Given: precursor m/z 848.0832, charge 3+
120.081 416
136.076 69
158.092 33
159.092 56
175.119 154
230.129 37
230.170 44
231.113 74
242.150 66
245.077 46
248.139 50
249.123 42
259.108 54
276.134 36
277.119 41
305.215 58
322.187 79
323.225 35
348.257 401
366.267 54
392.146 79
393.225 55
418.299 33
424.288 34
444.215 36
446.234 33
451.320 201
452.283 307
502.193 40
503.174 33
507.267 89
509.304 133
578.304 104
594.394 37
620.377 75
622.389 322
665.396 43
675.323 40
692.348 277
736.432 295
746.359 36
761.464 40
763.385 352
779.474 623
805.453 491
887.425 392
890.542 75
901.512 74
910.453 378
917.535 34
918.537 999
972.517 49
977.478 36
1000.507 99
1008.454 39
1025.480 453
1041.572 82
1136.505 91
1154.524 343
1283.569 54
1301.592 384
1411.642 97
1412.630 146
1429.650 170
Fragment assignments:
y1 +R 175.119
y2 +F 322.187
y3 +A 393.225
y4 +N 507.267
y5 +A 578.304
y6 +N 692.348
y7 +A 763.385
y8 +F 910.453
y9 +D 1025.480
y10 +E 1154.524
y11 +F 1301.592
y12 +Q 1429.650
b1 +[+304.2071]-F 452.283
b2 +G 509.304
b3 +I 622.389
b4 +N 736.432
b5 +C[+47.9847] 887.425
b6 +L 1000.507
y1-NH3 158.092
y6-NH3 675.323
y7-NH3 746.359
y9-NH3 1008.454
y10-H2O 1136.505
y12-H2O 1411.642
y12-NH3 1412.630
a1 424.288
a3 594.394
a6 972.517
internal IQ 242.150
internal ED 245.077
internal QF-CO 248.139
internal FE-CO 249.123
internal FE-H2O 259.108
internal QF 276.134
internal FE 277.119
internal FED 392.146
Imm-F 120.081
intact tag 305.215
Likeliest peptide: [+304.2071]-FGINC[+47.9847]LIQFEDFANANAFR - 90%
Calculated mass: 2541.2283 Da | Precursor mass error: -0.2 ppm | Matched intensity: 61% | Observed mass: 2541.228 Da

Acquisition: The sample material stems from Rattus norvegicus. Sample details: material: hippocampus; time: young adult (8 weeks old at start); tmt mix: ethanol gavage and water gavage rats; fraction: 10. Proteins were digested with trypsin. Run on Q Exactive HF.